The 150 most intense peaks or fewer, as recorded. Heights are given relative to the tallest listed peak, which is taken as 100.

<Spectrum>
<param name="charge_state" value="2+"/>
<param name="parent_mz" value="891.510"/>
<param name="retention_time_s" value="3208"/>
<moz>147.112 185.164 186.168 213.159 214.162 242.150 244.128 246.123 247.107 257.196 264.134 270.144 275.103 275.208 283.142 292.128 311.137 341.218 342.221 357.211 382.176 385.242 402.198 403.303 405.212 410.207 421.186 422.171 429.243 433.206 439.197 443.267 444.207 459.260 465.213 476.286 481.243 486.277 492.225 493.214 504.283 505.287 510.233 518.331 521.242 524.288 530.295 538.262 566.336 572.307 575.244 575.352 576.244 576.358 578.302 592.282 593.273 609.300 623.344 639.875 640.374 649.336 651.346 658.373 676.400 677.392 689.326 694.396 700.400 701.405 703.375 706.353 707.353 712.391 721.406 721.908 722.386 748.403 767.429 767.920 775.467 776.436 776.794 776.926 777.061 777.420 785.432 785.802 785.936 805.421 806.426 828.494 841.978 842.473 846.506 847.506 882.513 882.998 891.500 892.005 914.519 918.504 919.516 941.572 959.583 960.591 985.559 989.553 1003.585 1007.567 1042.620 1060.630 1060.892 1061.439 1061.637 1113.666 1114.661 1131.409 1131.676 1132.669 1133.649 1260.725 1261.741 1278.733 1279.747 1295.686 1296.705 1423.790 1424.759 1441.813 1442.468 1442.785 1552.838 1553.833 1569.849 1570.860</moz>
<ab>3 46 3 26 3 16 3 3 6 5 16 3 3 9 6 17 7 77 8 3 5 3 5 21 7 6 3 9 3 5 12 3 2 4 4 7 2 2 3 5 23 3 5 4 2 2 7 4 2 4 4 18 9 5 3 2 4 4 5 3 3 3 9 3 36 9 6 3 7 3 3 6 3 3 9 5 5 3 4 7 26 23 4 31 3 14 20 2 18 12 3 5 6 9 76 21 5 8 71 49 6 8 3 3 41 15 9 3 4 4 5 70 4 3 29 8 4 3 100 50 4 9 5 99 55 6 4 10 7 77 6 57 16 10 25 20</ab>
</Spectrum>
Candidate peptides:
* VIQYFATIAVTGDKKK | 99%
Modifications: none
Elemental formula: C83H136N20O23
Precursor neutral mass: 1781.005 Da
Fragment assignments: y1+ at 147.112, y2+ at 275.208, y3+ at 403.303, y4+ at 518.331, y5+ at 575.352, y6+ at 676.400, y7+ at 775.467, y8+ at 846.506, y9+ at 959.583, y10+ at 1060.630, y11+ at 1131.676, y11++ at 566.336, y12+ at 1278.733, y12++ at 639.875, y13+ at 1441.813, y13++ at 721.406, y14+ at 1569.849, y14++ at 785.432, y15++ at 841.978, b2+ at 213.159, b3+ at 341.218, b4+ at 504.283, b5+ at 651.346, b6+ at 722.386, b9+ at 1007.567, y2-H2O+ at 257.196, y8-H2O+ at 828.494, y9-H2O+ at 941.572, y10-H2O+ at 1042.620, y11-H2O+ at 1113.666, y12-H2O+ at 1260.725, y13-H2O+ at 1423.790, y13-NH3+ at 1424.759, y13-H2O++ at 712.391, y14-NH3+ at 1552.838, y14-H2O++ at 776.436, y14-NH3++ at 776.926, b4-H2O+ at 486.277, b7-H2O+ at 805.421, b8-H2O+ at 918.504, b9-H2O+ at 989.553, a2+ at 185.164, a4+ at 476.286, a6+ at 694.396, prec-H2O++ at 882.513, prec-NH3++ at 882.998, internal IQ at 242.150, internal DK at 244.128, internal QY-CO at 264.134, internal YF-CO at 283.142, internal QY at 292.128, internal YF at 311.137, internal ATIA at 357.211, internal YFA at 382.176, internal TIAV at 385.242, internal TGDK at 402.198, internal IQY at 405.212, internal GDKK at 429.243, internal QYF at 439.197, internal QYFA at 510.233, a2+ iso1 at 186.168, b2+ iso1 at 214.162, b3+ iso1 at 342.221, b4+ iso1 at 505.287, y5+ iso1 at 576.358, y12++ iso1 at 640.374, y13++ iso1 at 721.908, y14++ iso1 at 785.936, b7-H2O+ iso1 at 806.426, y15++ iso1 at 842.473, y8+ iso1 at 847.506, y9+ iso1 at 960.591, y10+ iso1 at 1061.637, y11-H2O+ iso1 at 1114.661, y12+ iso1 at 1279.747, y14-NH3+ iso1 at 1553.833, y14+ iso1 at 1570.860

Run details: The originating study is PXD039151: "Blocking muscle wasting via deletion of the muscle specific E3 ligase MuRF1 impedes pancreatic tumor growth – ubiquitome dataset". The biological material was derived from Mus musculus. The digesting enzyme was trypsin. The fragmentation method was HCD, and the measurements were made on Orbitrap Fusion Lumos.